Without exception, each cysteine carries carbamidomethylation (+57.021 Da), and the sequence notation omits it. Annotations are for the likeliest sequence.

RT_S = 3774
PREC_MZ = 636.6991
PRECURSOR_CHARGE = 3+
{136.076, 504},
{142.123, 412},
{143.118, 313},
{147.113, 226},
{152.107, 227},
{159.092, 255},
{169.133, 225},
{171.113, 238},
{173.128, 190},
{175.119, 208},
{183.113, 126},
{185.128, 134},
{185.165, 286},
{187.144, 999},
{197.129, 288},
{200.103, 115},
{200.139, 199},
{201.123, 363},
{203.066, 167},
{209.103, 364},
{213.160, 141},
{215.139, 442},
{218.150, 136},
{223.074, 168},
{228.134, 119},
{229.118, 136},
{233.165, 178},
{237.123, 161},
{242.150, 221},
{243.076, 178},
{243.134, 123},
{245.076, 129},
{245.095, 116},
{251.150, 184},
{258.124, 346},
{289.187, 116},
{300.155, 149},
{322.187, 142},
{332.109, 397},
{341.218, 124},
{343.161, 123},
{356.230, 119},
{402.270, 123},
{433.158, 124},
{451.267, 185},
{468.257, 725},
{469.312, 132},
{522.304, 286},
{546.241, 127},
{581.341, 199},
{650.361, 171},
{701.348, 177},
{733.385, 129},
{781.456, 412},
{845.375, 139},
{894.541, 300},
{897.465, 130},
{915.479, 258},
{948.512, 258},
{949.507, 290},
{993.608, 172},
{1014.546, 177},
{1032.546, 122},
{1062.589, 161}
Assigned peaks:
187.144,a2
197.129,b2-H2O
215.139,b2
242.150,y2-H2O
243.134,y2-NH3
322.187,internal IHA
332.109,internal SDE
341.218,internal QVI
356.230,internal KQV
433.158,internal TSDE
451.267,internal SLIH
468.257,y4
469.312,internal IKQV
546.241,b5
581.341,y5
781.456,y7
894.541,y8
897.465,b8-H2O
915.479,b8
993.608,y9
1014.546,b9
Top candidate: LTSDEIKQVISLIHAQL
Assignment confidence: 0.90
Monoisotopic mass: 1907.0728 Da

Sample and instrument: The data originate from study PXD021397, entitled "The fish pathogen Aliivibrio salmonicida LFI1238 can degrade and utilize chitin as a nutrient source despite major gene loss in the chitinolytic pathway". In terms of species, the sample is from Aliivibrio salmonicida LFI1238. Experimental condition: strain: LFI1238; medium: minimal medium with 1% beta-chitin as sole carbon source; time: mid-exponential phase. The sample was digested using trypsin. The spectra come from Q Exactive, and fragmentation was by HCD.